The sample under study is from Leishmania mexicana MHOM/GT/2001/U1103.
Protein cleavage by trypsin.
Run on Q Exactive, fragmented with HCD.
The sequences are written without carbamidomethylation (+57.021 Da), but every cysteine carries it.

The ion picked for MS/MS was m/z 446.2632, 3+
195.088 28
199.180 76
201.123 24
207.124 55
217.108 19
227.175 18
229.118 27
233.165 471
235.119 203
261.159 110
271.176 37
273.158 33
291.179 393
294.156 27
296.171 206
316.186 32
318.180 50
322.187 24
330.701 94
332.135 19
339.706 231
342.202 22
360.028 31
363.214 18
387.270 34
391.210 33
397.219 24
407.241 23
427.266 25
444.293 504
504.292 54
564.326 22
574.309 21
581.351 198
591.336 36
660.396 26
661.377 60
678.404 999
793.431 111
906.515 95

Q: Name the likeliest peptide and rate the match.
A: GLFIIDPHGVLR, probability 0.99

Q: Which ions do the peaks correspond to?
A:
  195.088 int. HG
  199.180 int. II-CO
  201.123 int. ID-CO
  207.124 int. PH-CO
  227.175 int. II
  229.118 int. ID
  233.165 int. LF-CO
  235.119 int. PH
  261.159 int. LF
  271.176 y2-NH3
  291.179 y5++
  294.156 int. HGV
  318.180 b3
  339.706 y6++
  342.202 int. IID
  387.270 y3
  391.210 int. PHGV
  397.219 y7++
  407.241 int. HGVL
  427.266 y4-NH3
  444.293 y4
  504.292 int. PHGVL
  564.326 y5-NH3
  581.351 y5
  661.377 y6-NH3
  678.404 y6
  793.431 y7
  906.515 y8

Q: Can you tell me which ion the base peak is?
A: The ion y6 gives the peak at m/z 678.404; it corresponds to the last 6 residues (PHGVLR), charge 1+.

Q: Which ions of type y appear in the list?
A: y3, y4, y5, y6, y7 and y8.

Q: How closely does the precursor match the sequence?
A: Computed m/z 446.2627, giving +1.1 ppm error.

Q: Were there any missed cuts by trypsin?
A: None were missed.